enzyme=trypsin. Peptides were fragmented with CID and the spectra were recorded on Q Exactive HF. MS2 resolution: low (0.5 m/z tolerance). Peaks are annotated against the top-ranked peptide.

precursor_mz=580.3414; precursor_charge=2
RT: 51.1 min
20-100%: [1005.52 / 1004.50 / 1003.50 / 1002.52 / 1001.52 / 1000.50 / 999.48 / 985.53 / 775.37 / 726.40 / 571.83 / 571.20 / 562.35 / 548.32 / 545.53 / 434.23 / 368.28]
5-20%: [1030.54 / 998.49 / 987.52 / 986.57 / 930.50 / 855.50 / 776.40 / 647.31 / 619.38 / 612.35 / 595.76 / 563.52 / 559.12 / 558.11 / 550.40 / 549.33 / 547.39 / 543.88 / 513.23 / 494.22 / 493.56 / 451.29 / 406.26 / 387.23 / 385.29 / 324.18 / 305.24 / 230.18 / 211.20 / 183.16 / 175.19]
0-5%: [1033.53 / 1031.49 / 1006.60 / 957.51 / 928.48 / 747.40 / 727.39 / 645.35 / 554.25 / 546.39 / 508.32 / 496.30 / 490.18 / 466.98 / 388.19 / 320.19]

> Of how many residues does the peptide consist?
Residue count: 7.

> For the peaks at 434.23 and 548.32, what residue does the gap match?
Difference 114.09, in line with asparagine (N) (residue mass 114.04).

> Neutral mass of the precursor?
A neutral mass of 1158.668 Da follows from (m/z − 1.00728) × 2.

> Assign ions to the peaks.
175.19 y1 +R, 385.29 y3 +PL, 513.23 y4 +Q, 612.35 y5 +V, 726.40 y6 +N, 434.23 b1 +(+304.21)-E, 548.32 b2 +N, 647.31 b3 +V, 775.37 b4 +Q, 985.53 b6 +PL, 368.28 y3-NH3, 496.30 y4-NH3, 855.50 b5-NH3, 406.26 a1, 619.38 a3, 747.40 a4, 957.51 a6, 571.20 p-H2O++, 549.33 b2 13C, 727.39 y6 13C, 776.40 b4 13C, 986.57 b6 13C

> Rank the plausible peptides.
(+304.21)-ENVQPLR, probability 0.99